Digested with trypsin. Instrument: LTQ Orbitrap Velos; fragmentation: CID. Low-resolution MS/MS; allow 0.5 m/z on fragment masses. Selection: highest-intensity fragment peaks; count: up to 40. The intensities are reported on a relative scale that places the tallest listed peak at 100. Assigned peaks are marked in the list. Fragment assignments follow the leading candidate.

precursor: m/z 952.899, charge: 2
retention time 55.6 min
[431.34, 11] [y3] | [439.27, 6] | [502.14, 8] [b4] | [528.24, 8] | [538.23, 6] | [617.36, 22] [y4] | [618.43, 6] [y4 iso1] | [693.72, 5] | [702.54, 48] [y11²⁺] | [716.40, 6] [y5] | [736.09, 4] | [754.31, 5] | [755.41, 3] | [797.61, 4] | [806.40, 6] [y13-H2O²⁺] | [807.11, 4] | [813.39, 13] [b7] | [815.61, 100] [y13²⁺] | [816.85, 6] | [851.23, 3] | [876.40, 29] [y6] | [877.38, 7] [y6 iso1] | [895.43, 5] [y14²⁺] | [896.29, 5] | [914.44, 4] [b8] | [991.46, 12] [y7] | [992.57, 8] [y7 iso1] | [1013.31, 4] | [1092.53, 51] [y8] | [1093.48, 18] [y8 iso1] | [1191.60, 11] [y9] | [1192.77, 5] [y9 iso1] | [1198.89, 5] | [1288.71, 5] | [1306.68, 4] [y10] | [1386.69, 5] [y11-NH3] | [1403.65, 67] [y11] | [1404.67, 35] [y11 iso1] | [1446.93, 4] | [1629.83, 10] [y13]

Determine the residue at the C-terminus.
It is arginine (R).

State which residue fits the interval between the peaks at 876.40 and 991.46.
A difference of 115.06 is observed; it matches aspartate (D), residue mass 115.03.

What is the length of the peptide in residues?
15 residues long.

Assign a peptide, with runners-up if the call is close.
DC[Carbamidomethyl]PEPDVTDC[Carbamidomethyl]VWQQR - firm, 99%

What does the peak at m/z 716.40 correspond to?
What appears at m/z 716.40 is y5, namely the last 5 residues (VWQQR), charge 1+.

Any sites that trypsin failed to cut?
The peptide contains none.

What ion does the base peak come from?
The peak at m/z 815.61 belongs to y13²⁺, i.e. the last 13 residues (PEPDVTDCVWQQR), charge 2+.

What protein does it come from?
NTR domain-containing protein (LOC110261265, A0A8D1C775), residues 236 to 250 (not unique: other genes encoding it, 1).